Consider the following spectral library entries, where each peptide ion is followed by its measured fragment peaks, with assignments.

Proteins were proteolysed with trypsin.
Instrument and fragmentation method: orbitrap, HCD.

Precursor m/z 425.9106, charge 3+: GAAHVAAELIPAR
BEGIN PEAKS
101.060/41
101.071/11 (a2+)
102.055/90 (immonium E)
110.071/110 (immonium H)
112.087/15 (immonium R-NH3)
115.087/22
116.071/34
120.081/278
141.102/45 (internal PA-CO)
158.092/42 (y1-NH3+)
169.097/36 (internal PA)
172.108/158 (y3++)
175.119/427 (y1+)
186.124/30
199.180/55 (internal LI-CO)
201.086/14 (internal AE)
209.103/30 (internal AH)
209.139/23 (internal HV-CO)
227.175/11 (internal LI)
229.129/49 (y2-NH3+)
233.164/78
237.133/29 (internal HV)
240.139/12
246.156/112 (y2+)
256.140/13
308.172/28 (internal AHV)
309.168/76 (a4+)
325.197/46 (y3-H2O+)
326.181/101 (y3-NH3+)
337.162/134 (b4+)
343.209/1000 (y3+)
384.732/23
408.240/76
436.231/177 (b5+)
450.246/15
456.292/148 (y4+)
479.270/36 (a6+)
507.267/138 (b6+)
524.276/44
550.307/15 (a7+)
569.378/67 (y5+)
578.303/148 (b7+)
579.299/31
580.818/33
589.283/118
608.275/15
679.349/41 (a8+)
702.364/33
707.348/274 (b8+)
749.390/14
792.430/15
820.432/110 (b9+)
END PEAKS
Assignment confidence: 99%

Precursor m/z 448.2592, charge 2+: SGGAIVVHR
BEGIN PEAKS
129.102/303
130.086/86
135.092/31
136.075/161
145.061/71 (b2+)
145.097/385
147.113/143
149.045/117
151.042/69
155.082/56
159.078/48
167.056/68
168.056/37
173.092/176
175.119/107 (y1+)
177.103/49
187.071/46
202.083/180 (b3+)
209.093/50
223.063/59
224.064/71
225.042/56
226.462/118
245.123/43 (a4+)
252.112/32
262.140/77
263.101/47
273.119/158 (b4+)
276.155/34
288.119/45
295.152/33 (y2-NH3+)
312.175/59 (y2+)
334.137/33
342.016/81
343.016/118
344.016/278
359.029/73
360.028/291
361.027/538
362.026/1000
363.024/79
376.231/37 (y7++)
391.182/54
411.245/147 (y3+)
415.037/56
430.090/74
432.087/125
439.220/67
462.218/78
510.312/339 (y4+)
597.331/63
609.287/100
617.289/94
623.402/197 (y5+)
724.316/307
751.460/92 (y7+)
795.351/110
797.360/91
864.280/38
872.431/63
873.368/73
END PEAKS
Assignment confidence: 99%

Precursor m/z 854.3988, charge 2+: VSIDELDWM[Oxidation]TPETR
BEGIN PEAKS
129.103/219
130.086/80
133.061/119
147.113/167
159.093/132 (immonium W)
159.113/131 (a2+)
173.129/102
187.109/152 (b2+)
201.124/85
226.156/134
226.444/114
226.475/111
244.165/1000
245.077/78
251.151/196
306.155/220
324.167/892
357.249/128
358.161/85
413.165/212
414.174/85
437.252/262
456.316/86
467.227/78
502.259/258 (y4+)
538.299/125
603.307/197 (y5+)
625.318/92
626.310/89
653.317/260
750.345/181 (y6+)
761.392/438
811.400/101
812.407/109
839.398/181
840.401/244
845.435/101
868.477/214
869.479/250
872.426/85 (y7-CH4SO+)
936.440/214 (y7+)
987.456/139 (y8-CH4SO+)
1051.447/301 (y8+)
1052.463/220
1054.548/81
1055.549/218
1164.562/185
1165.527/154
1169.581/91
1170.582/156
1251.558/99
1252.558/238
1253.577/131
1270.638/192
1271.633/427
1272.659/229
1278.618/110
1293.565/101 (y10+)
1351.639/165
1352.626/83
1384.724/297
1408.609/179 (y11+)
1446.694/78
1464.721/239
END PEAKS
Assignment confidence: 99%

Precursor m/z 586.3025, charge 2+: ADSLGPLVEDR
BEGIN PEAKS
120.080/382
129.066/64
129.102/451
130.086/77
133.061/1000
136.076/395
141.067/69
143.118/75
147.077/68
147.113/161
155.082/81
171.113/103
173.092/50
173.129/176
175.119/191 (y1+)
185.092/51
185.163/60
187.072/107 (b2+)
201.122/72
209.092/75
211.145/51
226.119/84
226.464/112
228.134/60
229.119/64
232.130/54
244.166/207
250.120/72
256.093/187 (b3-H2O+)
270.144/96
274.104/263 (b3+)
283.141/118
290.145/105 (y2+)
298.139/51
301.188/393
341.183/164
364.703/75 (y6++)
419.190/133 (y3+)
430.230/286
518.258/134 (y4+)
529.298/416
600.334/429
673.794/221
728.393/522 (y6+)
732.360/114
747.404/302
750.332/60
775.395/58
785.415/938 (y7+)
845.454/65
898.488/78 (y8+)
985.518/84 (y9+)
1082.457/135
END PEAKS
Assignment confidence: 99%

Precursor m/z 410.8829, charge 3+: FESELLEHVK
BEGIN PEAKS
120.081/1000 (immonium F)
129.102/45 (y1-H2O+)
130.086/58 (y1-NH3+)
136.150/34
147.113/82 (y1+)
159.563/32
170.060/50
171.076/53
172.849/34
189.087/199 (internal ES-CO)
199.072/40 (internal ES-H2O)
217.083/125 (internal ES)
226.453/104
235.108/50
237.136/50 (internal HV)
246.182/54 (y2+)
249.096/42 (internal EH-H2O)
249.124/236 (a2+)
267.109/50 (internal EH)
277.119/61 (b2+)
304.201/107
304.700/160
325.207/33
328.113/50
380.192/59 (internal LEH)
383.236/67 (y3+)
425.248/39 (y7-H2O++)
475.188/42 (b4-H2O+)
477.765/49 (y8++)
493.193/37 (b4+)
494.279/57 (y4-H2O+)
512.280/174 (y4+)
533.277/48 (y9-H2O++)
557.363/72
592.346/43
608.009/36
625.365/167 (y5+)
738.453/121 (y6+)
831.159/35
END PEAKS
Assignment confidence: 99%